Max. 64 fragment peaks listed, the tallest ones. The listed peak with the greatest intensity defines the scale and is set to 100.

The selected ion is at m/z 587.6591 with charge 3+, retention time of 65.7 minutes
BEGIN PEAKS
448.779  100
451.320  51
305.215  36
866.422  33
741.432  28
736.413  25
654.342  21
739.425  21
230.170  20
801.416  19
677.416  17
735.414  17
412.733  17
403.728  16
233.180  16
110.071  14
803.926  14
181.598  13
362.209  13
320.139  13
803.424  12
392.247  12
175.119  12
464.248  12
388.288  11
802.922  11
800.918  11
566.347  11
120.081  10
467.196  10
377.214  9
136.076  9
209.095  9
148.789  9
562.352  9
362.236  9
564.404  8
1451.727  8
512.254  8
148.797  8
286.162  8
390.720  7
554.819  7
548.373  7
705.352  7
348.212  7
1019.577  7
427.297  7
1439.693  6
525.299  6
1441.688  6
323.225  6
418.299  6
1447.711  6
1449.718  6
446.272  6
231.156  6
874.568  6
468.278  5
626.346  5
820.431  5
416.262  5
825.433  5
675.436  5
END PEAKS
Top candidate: [TMTpro]-HEVTAVFAADAVAR
Probability correct: 65%
Matched peaks: 110.071 (imm(H)), 120.081 (imm(F)), 175.119 (y1), 286.162 (b2++), 305.215 (whole tag), 377.214 (b4-H2O++), 412.733 (b5-H2O++), 416.262 (y4), 820.431 (y8)

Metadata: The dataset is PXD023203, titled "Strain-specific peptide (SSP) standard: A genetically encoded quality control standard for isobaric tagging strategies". The sample was sourced from Mus musculus. Mouse liver proteins digested with trypsin, peptides labelled with TMTpro 16-plex, pooled 1:1 across channels, C18 SPE; Orbitrap Eclipse LC-MS with hrMS2, SPS-MS3 or RTS-MS3 acquisition, with or without FAIMS. The enzyme used for digestion was trypsin. Spectra were recorded on Orbitrap Eclipse using HCD fragmentation.